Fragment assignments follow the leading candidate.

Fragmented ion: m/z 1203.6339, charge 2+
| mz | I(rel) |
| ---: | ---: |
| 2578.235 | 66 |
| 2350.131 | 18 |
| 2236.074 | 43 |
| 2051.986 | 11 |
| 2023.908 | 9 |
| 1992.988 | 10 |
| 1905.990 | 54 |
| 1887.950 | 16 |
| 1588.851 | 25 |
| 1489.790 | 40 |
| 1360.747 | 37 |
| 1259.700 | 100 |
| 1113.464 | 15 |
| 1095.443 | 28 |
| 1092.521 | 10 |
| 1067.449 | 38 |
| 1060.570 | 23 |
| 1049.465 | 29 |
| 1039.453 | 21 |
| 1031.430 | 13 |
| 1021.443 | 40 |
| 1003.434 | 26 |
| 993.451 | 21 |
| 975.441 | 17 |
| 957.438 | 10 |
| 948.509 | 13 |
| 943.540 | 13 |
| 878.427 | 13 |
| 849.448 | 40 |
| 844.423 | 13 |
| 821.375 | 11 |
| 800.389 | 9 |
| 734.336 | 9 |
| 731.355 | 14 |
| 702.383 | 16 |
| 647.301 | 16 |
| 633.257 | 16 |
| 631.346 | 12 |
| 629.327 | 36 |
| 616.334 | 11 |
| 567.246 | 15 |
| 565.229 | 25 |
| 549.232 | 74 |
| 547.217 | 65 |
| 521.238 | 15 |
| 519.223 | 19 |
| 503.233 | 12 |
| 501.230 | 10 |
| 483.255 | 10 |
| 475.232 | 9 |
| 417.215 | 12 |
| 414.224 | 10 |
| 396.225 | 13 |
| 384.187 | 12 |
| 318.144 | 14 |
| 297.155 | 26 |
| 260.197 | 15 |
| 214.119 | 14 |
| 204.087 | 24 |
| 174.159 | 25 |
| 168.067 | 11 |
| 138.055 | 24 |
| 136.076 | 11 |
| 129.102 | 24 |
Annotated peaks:
m/z 260.20: y2 +LK
m/z 631.35: y5 +NQE
m/z 702.38: y6 +A
m/z 849.45: y7 +F
m/z 948.51: y8 +V
m/z 1259.70: y11 +PIT
m/z 1360.75: y12 +T
m/z 1489.79: y13 +E
m/z 1588.85: y14 +V
m/z 1905.99: y17 +PGY
m/z 214.12: b2 +VN
m/z 129.10: y1-H2O
m/z 297.16: b3-H2O
m/z 396.23: b4-H2O
m/z 483.26: b5-H2O
m/z 800.39: b8-H2O
m/z 318.14: int(PGY)
m/z 417.22: int(PGYV)
m/z 647.30: int(PGYVET)
m/z 136.08: immonium Y
Best hit: VNTVSPGYVETPITVFANQELK [near certain, 99%]
Formula: C109H172N26O35; Bond coverage: 11 of 21; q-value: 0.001; Measured neutral mass: 2405.253 Da; Order not shown by the fragments: V1-N2, T3-S5, P6-Y8, P12-T14, N18-E20, L21-K22

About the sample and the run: The protease used was trypsin.